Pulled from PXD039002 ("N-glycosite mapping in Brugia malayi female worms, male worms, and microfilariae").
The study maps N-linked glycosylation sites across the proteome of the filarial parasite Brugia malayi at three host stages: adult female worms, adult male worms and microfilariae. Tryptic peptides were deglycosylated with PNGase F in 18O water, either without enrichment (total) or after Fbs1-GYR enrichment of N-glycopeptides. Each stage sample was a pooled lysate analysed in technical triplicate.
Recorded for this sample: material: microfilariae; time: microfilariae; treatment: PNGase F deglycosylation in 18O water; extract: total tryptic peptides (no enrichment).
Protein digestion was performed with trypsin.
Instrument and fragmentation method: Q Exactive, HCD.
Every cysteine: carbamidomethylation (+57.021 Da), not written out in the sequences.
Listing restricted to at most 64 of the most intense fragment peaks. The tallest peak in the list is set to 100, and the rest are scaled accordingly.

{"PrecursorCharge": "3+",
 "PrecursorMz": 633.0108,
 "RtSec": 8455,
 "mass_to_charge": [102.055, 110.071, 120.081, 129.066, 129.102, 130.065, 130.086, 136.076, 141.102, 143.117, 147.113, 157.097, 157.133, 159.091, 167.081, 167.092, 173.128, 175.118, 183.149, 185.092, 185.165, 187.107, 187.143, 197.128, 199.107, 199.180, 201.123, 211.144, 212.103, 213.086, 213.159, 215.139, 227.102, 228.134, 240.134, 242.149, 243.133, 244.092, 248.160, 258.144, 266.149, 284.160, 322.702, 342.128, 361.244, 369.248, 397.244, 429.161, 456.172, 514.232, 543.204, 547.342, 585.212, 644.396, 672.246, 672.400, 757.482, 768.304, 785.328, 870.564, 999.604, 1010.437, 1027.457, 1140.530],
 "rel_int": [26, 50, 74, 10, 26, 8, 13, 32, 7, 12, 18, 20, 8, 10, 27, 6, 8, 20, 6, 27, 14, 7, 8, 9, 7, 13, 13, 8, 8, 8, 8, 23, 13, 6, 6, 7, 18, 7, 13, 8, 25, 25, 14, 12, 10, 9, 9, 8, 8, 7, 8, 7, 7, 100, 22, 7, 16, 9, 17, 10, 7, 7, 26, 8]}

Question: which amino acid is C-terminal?
Lysine, i.e. K.

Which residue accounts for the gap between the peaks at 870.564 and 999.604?
That is a gap of 129.040, so it matches glutamate (E) (residue mass 129.043).

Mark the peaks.
102.06 = Imm-E | 129.10 = y(1)-H2O | 130.09 = y(1)-NH3 | 147.11 = y(1) | 157.10 = a(2) | 167.08 = b(2)-H2O | 185.09 = b(2) | 248.16 = y(2) | 266.15 = internal-PSV-H2O | 284.16 = internal-PSV | 322.70 = y(6)++ | 342.13 = internal-PED | 361.24 = y(3) | 397.24 = internal-LPSV | 429.16 = b(4) | 456.17 = internal-PEDN | 543.20 = b(5) | 547.34 = y(5) | 585.21 = internal-PEDNE | 644.40 = y(6) | 672.25 = b(6) | 757.48 = y(7) | 768.30 = b(7)-NH3 | 785.33 = b(7) | 870.56 = y(8) | 999.60 = y(9) | 1010.44 = b(9)-NH3 | 1027.46 = b(9) | 1140.53 = b(10)

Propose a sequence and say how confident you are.
SPEDNEILELLPSVLTK
Est. probability: 99%
Other possibilities: nothing close